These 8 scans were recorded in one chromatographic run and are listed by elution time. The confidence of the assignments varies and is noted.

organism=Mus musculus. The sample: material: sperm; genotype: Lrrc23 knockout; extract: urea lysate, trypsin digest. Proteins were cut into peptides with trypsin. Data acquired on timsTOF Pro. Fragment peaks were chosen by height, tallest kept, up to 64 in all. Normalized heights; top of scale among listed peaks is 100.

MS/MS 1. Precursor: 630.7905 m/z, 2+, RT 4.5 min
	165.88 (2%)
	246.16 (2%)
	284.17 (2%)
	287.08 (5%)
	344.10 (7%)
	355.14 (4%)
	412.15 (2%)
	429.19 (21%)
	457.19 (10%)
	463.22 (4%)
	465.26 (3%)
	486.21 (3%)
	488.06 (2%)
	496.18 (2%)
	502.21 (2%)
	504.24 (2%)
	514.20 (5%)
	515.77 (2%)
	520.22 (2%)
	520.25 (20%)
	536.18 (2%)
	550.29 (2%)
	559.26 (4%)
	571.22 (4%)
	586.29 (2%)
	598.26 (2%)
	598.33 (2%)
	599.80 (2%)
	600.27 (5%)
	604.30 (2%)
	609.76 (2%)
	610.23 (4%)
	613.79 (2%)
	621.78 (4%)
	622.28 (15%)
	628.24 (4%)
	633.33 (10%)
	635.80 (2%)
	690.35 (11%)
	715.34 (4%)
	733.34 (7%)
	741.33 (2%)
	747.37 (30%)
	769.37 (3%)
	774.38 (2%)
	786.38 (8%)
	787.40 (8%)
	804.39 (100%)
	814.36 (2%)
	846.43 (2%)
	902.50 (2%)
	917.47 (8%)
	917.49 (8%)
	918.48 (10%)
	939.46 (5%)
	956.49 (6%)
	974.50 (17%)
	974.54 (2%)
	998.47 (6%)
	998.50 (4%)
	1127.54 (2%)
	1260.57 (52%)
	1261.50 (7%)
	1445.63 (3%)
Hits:
#1 GS(-18.01)C(+57.02)GIGGGIGGGSSR (prob. 0.85)
#2 something unlisted (prob. 0.15)
Mass error: -1.0 ppm
Intensity explained: 73%
Annotated peaks:
b3+	287.08
b4+	344.10
a5+	429.19
b5+	457.19
y5+	463.22
a6+	486.21
b6-H2O+	496.18
b6+	514.20
y6+	520.25
y13-NH3++	559.26
b7+	571.22
b8-H2O+	610.23
p-H2O++	621.78
p-NH3++	622.28
b8+	628.24
y7+	633.33
y8+	690.35
b9+	741.33
y9+	747.37
y10-H2O+	786.38
y10+	804.39
y11+	917.47
y12-H2O+	956.49
y12+	974.50
p+	1260.57

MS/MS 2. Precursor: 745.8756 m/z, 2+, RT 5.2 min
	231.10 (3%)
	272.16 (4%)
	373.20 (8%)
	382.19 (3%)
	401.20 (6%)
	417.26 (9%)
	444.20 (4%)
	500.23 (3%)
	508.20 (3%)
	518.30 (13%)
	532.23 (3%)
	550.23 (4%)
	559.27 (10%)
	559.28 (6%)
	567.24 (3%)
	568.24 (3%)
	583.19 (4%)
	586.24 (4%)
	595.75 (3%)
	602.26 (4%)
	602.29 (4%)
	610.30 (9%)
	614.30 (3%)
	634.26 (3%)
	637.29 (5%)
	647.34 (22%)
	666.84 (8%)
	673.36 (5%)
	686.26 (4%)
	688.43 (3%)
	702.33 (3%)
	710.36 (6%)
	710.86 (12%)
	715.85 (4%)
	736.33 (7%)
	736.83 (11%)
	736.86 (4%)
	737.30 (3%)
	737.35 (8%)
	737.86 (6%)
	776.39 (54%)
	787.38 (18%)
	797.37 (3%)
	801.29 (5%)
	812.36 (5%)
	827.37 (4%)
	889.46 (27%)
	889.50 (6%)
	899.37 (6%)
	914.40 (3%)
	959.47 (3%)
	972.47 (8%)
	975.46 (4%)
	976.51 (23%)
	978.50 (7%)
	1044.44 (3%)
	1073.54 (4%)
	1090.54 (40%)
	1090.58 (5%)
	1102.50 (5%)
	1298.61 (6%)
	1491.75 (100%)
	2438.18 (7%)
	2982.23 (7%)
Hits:
#1 ASLENSLEETK(+57.02)GR (prob. 0.70)
#2 something unlisted (prob. 0.30)
Annotated peaks:
internal-ET	231.10
b3+	272.16
b4+	401.20
y3+	417.26
y4+	518.30
b6+	602.29
y10++	610.30
y5+	647.34
y11++	666.84
y12++	710.36
p-H2O++	736.86
p-NH3++	737.35
y6+	776.39
b8-NH3+	827.37
y7+	889.46
y8-NH3+	959.47
y8+	976.51
y9-NH3+	1073.54
y9+	1090.54
b12-H2O+	1298.61

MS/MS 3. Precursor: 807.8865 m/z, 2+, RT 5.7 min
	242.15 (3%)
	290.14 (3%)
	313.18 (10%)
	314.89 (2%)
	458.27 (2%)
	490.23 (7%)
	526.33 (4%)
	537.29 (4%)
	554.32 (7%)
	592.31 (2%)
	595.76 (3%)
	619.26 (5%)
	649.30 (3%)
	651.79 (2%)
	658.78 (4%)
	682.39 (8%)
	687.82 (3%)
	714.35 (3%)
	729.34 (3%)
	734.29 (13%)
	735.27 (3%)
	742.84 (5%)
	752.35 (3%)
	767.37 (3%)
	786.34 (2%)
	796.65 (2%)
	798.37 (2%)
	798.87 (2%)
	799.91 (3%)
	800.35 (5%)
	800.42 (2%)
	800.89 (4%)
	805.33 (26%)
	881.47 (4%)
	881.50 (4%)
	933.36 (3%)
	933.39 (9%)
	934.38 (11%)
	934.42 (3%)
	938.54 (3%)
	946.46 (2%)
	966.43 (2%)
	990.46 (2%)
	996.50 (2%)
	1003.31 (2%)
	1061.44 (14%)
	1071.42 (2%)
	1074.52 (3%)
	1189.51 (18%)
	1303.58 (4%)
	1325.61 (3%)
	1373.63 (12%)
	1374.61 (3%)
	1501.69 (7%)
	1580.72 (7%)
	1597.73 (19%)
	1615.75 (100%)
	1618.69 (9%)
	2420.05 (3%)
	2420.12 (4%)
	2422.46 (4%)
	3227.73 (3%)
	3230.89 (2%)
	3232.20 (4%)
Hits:
#1 IQALQQQADDAEER (prob. 0.75)
#2 something unlisted (prob. 0.25)
Annotated peaks:
b2+	242.15
b3+	313.18
a5+	526.33
b5+	554.32
y5+	619.26
y11++	651.79
b6+	682.39
y6+	734.29
y13-NH3++	742.84
p-H2O++	798.87
y7+	805.33
b8+	881.47
y8+	933.39
b9+	996.50
y9+	1061.44
y10+	1189.51
y12+	1373.63
y13+	1501.69

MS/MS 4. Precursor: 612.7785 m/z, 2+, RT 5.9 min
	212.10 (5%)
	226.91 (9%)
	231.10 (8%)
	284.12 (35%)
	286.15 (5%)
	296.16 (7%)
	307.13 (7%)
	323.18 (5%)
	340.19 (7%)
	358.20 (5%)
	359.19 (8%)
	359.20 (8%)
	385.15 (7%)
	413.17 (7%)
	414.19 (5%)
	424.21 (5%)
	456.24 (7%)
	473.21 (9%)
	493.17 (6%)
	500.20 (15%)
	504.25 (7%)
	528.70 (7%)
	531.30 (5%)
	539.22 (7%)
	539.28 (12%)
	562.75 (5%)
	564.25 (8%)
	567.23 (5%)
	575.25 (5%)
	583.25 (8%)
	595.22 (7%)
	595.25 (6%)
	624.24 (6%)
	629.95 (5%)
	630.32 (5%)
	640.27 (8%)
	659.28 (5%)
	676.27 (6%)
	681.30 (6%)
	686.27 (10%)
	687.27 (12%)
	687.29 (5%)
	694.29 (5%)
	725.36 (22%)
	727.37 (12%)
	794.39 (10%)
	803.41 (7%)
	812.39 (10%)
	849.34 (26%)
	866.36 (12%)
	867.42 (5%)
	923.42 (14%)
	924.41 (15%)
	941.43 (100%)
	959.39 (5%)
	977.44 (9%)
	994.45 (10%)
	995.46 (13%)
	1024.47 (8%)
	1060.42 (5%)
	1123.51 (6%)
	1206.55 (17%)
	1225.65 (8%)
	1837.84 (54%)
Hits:
#1 T(-18.01)EAESWYQTK (prob. 0.30)
#2 TE(-18.01)AESWYQTK (prob. 0.15)
#3 TEAE(-18.01)SWYQTK (prob. 0.10)
#4 something unlisted (prob. 0.45)
Annotated peaks (top candidate):
b3+	284.12
y3-H2O+	358.20
y3-NH3+	359.19
b4+	413.17
b5+	500.20
y4+	539.28
y9-NH3++	562.75
b6+	686.27
y5+	725.36
y6-H2O+	794.39
y6+	812.39
b7+	849.34
y7-H2O+	923.42
y7-NH3+	924.41
y7+	941.43
b8-H2O+	959.39
y8-H2O+	994.45
y8-NH3+	995.46
b9-H2O+	1060.42
y9-H2O+	1123.51

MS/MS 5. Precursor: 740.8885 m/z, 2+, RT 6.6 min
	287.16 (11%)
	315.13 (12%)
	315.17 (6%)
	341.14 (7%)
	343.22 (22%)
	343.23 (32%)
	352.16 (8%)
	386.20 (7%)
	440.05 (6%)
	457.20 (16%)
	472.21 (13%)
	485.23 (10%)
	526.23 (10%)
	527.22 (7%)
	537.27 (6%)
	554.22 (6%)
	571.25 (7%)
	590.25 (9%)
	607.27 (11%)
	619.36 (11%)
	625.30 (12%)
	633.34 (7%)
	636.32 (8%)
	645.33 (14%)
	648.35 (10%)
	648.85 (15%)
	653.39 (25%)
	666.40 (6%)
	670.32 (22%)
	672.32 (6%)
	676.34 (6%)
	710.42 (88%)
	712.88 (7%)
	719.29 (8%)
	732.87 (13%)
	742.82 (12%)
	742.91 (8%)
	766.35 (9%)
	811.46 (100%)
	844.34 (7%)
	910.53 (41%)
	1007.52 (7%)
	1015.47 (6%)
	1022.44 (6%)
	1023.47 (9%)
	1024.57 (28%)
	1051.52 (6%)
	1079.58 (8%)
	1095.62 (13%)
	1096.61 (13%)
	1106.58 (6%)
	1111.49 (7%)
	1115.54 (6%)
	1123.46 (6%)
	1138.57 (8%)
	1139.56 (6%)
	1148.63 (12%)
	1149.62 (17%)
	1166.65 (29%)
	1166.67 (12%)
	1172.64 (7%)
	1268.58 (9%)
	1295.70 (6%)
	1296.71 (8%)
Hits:
#1 (+57.02)-GAEAANVTGPGGVPVK (prob. 0.65)
#2 something unlisted (prob. 0.35)
Annotated peaks:
b3+	315.13
y3+	343.23
internal-ANVT	386.20
b5+	457.20
b6-NH3+	554.22
b6+	571.25
y14++	648.35
y14++ isotope	648.85
y7+	653.39
b7+	670.32
y8+	710.42
y9+	811.46
y10+	910.53
b12-NH3+	1022.44
y11+	1024.57
y12+	1095.62
y13-H2O+	1148.63
y13-NH3+	1149.62
y13+	1166.65
y14+	1295.70
y14+ isotope	1296.71

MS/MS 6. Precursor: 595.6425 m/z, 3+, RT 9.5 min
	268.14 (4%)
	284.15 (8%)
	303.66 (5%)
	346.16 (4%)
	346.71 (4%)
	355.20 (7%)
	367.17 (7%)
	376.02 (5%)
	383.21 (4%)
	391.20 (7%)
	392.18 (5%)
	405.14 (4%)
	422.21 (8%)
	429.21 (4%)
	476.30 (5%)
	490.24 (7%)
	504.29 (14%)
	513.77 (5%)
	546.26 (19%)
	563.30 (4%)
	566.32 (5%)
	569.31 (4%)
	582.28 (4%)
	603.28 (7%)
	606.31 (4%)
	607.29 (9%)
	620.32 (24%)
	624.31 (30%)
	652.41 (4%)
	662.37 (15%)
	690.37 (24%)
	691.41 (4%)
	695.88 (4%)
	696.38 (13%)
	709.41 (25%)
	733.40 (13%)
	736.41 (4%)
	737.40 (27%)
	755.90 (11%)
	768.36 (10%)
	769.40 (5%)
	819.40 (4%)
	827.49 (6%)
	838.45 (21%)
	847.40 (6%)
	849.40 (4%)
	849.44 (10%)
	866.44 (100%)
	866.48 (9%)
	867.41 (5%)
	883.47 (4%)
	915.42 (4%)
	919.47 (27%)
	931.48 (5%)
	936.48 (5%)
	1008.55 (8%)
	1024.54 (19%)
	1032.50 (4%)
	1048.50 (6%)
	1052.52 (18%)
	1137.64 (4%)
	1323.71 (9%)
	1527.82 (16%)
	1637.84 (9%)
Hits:
#1 QRPGQGLEWIGYINPG (prob. 0.85)
#2 something unlisted (prob. 0.15)
Mass error: +2.9 ppm
Intensity explained: 55%
Termini: one end was not made by the enzyme
Annotated peaks:
b2-NH3+	268.14
b5++	284.15
b6-H2O++	303.66
b4-NH3+	422.21
internal-LEW	429.21
y5-NH3+	546.26
internal-PGQGLE	582.28
y6-NH3+	603.28
b6-H2O+	606.31
b6-NH3+	607.29
y6+	620.32
b6+	624.31
a7+	709.41
y7+	733.40
b7+	737.40
a8+	838.45
b8-NH3+	849.44
b8+	866.44
y8+	919.47
y9+	1048.50
b9+	1052.52

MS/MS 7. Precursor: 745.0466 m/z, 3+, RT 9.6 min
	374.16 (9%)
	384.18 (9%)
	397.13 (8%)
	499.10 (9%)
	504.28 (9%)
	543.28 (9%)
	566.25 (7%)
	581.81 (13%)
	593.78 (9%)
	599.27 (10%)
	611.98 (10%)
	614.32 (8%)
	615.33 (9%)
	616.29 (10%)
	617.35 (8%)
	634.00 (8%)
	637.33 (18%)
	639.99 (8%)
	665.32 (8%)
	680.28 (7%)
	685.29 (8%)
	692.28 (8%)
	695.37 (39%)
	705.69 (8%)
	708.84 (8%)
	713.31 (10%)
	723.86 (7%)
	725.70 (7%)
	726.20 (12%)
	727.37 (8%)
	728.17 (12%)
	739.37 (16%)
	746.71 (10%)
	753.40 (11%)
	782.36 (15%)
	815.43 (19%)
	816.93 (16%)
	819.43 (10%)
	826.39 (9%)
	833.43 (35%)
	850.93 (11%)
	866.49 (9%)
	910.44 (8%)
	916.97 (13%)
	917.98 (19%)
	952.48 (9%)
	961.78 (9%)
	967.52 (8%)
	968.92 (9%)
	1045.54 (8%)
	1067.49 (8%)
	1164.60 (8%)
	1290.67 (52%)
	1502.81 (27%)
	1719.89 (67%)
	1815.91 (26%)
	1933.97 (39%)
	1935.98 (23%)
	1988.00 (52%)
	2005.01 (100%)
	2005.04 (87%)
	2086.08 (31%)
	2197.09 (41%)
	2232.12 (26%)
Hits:
#1 EVATNSELVQSGK(+57.02)SEISELR (prob. 0.70)
#2 something unlisted (prob. 0.30)
Annotated peaks:
internal-ATNS	374.16
y4+	504.28
y10++	581.81
y11-NH3++	637.33
y12++	695.37
b7-H2O+	713.31
p-NH3+++	739.37
y7-H2O+	815.43
b8-H2O+	826.39
y7+	833.43
y15-H2O++	850.93
y16++	916.97
y11+	1290.67
y13+	1502.81
y16-NH3+	1815.91
y17+	1933.97
y18-NH3+	1988.00
y18+	2005.01
y19-H2O+	2086.08

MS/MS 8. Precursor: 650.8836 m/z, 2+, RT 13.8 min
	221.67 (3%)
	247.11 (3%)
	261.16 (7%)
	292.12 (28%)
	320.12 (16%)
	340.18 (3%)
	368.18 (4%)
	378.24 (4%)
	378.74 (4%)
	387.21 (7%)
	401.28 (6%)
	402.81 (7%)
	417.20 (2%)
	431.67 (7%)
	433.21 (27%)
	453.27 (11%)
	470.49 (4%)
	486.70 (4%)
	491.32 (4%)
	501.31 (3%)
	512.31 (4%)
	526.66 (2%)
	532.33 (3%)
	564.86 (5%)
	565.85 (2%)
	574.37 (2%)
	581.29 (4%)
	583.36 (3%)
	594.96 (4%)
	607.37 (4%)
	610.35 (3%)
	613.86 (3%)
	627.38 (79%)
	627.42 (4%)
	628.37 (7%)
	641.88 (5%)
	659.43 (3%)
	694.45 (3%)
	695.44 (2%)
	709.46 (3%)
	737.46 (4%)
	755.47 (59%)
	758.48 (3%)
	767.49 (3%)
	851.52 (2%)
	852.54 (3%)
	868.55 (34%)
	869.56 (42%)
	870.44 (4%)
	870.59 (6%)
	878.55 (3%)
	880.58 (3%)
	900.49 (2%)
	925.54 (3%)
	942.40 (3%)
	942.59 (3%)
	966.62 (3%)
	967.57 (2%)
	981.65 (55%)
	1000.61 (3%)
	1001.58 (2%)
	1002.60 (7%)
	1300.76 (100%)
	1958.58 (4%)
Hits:
#1 (+57.02)-DFLLKPELLR (prob. 0.55)
#2 D(+57.02)FLLKPELLR (prob. 0.35)
Annotated peaks (top candidate):
internal-FL	261.16
a2+	292.12
b2+	320.12
y6++	378.24
y3+	401.28
b3+	433.21
internal-PELL	453.27
y8++	491.32
y4-H2O+	512.31
y9++	564.86
y5-NH3+	610.35
y5+	627.38
p-H2O++	641.88
y6-H2O+	737.46
y6+	755.47
y7+	868.55
b7+	900.49
y8+	981.65
p+	1300.76